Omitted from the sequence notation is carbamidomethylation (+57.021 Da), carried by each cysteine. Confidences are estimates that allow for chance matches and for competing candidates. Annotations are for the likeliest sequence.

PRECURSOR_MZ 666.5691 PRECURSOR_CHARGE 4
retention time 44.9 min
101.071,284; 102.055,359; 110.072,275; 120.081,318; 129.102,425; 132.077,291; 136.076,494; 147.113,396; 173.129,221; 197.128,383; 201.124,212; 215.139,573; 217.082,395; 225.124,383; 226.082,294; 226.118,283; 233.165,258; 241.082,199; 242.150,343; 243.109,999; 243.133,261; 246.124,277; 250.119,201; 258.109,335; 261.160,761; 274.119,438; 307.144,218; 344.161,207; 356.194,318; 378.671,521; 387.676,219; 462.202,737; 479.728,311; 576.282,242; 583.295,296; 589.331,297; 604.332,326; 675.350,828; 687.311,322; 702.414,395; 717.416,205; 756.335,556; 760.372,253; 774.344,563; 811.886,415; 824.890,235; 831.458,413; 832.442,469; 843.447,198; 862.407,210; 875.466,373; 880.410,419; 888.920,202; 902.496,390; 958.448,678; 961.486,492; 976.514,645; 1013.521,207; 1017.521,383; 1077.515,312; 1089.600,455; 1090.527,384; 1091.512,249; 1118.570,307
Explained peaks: 147.113: y1 +K, 583.295: y5, 843.447: y7 +FL, 1077.515: y9 +SM[Oxidation], 760.372: y13++, 824.890: y14++ +E, 888.920: y15++ +Q, 462.202: b4, 687.311: b6 +PQ, 344.161: b6++, 774.344: b7 +S, 387.676: b7++, 129.102: y1-H2O, 1013.521: y9-CH4SO, 880.410: y15-NH3++, 756.335: b7-H2O, 378.671: b7-H2O++, 101.071: imm Q, 102.055: imm E, 110.072: imm H, 120.081: imm F
Best match: KM[Oxidation]ADPQSIQESQNLSM[Oxidation]FLANHNK
Certainty: 99%
Competing matches: none close
Calculated mass: 2662.2479 Da; Precursor mass error: -0.2 ppm; Intensity explained: 31%; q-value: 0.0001; From protein: Cytoplasmic FMR1-interacting protein 1 (Cyfip1, Q7TMB8); Location: 197-219; Protein's organism: Mus musculus
Further peaks fit a co-eluting peptide: NQLTSLPSAICK/2 at m/z 666.35, with 243.109: b2, 307.144: y2, 356.194: b3, 675.350: y6, 875.466: y8, 976.514: y9, 1089.600: y10

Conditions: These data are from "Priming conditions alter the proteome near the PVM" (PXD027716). Sample organism: Mus musculus. Recorded for this sample: strain: T. gondii ME49 expressing GFP and luciferase; material: bone marrow-derived dendritic cells; treatment: Toxoplasma gondii infection; time: 2 h post-infection. Protease for the digest: trypsin. The instrument was Q Exactive HF, and the fragmentation method was HCD.